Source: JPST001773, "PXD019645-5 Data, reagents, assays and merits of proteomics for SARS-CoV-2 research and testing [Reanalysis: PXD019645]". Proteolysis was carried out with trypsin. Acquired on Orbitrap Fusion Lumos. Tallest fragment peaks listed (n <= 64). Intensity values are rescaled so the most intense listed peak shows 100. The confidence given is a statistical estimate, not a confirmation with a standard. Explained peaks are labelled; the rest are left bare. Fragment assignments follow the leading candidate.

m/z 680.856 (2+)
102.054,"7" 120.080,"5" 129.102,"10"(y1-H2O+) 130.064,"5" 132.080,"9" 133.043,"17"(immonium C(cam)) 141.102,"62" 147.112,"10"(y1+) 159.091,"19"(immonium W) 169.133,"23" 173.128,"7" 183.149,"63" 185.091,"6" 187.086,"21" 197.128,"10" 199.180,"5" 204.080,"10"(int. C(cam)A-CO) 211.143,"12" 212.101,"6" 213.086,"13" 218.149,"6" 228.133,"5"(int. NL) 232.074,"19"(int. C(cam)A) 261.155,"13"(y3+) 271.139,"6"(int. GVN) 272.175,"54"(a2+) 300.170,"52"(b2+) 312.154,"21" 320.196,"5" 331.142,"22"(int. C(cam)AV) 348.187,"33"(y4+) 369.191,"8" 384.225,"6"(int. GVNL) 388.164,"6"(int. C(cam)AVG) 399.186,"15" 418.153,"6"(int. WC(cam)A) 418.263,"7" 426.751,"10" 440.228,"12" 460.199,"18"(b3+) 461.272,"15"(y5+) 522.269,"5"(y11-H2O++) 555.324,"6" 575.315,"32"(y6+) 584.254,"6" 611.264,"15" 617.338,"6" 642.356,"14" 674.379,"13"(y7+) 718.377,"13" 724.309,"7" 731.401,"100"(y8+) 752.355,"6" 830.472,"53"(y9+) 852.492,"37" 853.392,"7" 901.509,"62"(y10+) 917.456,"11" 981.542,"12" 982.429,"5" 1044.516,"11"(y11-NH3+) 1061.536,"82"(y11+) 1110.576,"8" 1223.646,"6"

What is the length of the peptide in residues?
13 residues long.

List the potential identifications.
LWC(cam)AVGVNLSGGK
Probability correct: 99%

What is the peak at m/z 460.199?
Peak m/z 460.199 -> b3+: the first 3 residues (LWC), charge 1+.

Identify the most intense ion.
Assignment for m/z 731.401: y8+, i.e. the last 8 residues (GVNLSGGK), charge 1+.